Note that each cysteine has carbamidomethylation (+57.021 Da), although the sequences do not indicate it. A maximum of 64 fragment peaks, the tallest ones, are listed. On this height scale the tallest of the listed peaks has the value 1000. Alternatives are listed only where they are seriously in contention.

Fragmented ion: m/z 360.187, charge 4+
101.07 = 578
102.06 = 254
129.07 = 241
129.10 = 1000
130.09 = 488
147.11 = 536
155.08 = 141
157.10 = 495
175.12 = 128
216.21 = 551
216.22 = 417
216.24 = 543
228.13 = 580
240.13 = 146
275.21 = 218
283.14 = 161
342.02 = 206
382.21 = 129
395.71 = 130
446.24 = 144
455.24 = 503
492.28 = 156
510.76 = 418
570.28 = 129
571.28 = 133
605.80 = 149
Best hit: VGAATETEM(ox)KEKK
Probability: 99%
Also possible: none
Molecular formula: C59H104N16O23S
Explained intensity: 70%
Bond coverage: 6 of 12
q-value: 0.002
Measured neutral mass: 1436.719 Da
Assignments: 147.11 (y1), 275.21 (y2), 455.24 (y7^2+), 570.28 (y9^2+), 605.80 (y10^2+), 157.10 (b2), 228.13 (b3), 130.09 (y1-NH3), 395.71 (y6-H2O^2+), 446.24 (y7-H2O^2+), 510.76 (y8-H2O^2+), 382.21 (b5-H2O), 129.10 (a2), 101.07 (GA-CO internal), 129.07 (GA internal), 102.06 (E immonium)

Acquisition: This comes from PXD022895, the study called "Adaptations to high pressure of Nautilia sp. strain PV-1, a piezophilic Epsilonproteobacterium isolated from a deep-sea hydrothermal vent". The sample material stems from Nautilia sp. PV-1. Conditions of this sample: strain: PV-1; material: cells; genome: NZ_CP026530. Digestion of the proteins employed trypsin. Measured on Q Exactive HF.